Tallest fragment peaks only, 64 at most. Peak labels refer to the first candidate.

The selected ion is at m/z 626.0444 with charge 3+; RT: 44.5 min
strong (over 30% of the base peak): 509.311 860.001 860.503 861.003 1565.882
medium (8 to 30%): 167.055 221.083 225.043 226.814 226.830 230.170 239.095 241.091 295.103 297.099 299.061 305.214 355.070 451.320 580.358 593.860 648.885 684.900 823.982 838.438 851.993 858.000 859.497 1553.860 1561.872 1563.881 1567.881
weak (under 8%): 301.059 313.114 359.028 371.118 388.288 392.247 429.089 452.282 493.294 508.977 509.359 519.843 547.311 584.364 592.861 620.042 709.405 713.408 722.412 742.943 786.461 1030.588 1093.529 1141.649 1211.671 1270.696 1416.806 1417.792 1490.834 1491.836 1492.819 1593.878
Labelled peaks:
451.320,y1
580.358,y2
709.405,y3
742.943,y7++
392.247,b1
493.294,b2
519.843,b4++
584.364,b5++
648.885,b6++
713.408,b7++
620.042,prec-H2O+++
305.214,intact tag
Top candidate: [TMTpro]-STLK[TMTpro]EEEK[TMTpro]
Probability correct: 90%
Modified residues: a TMTpro tag on the N-terminus, a TMTpro tag on K4 and a TMTpro tag on K8
Elemental formula: C64[13C]21H145N13[15N]6O26
Share of listed intensity explained: 10%
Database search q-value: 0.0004
Order taken from the database: L3-K4

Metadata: The proteins were cleaved with trypsin. MS instrument: Orbitrap Fusion Lumos.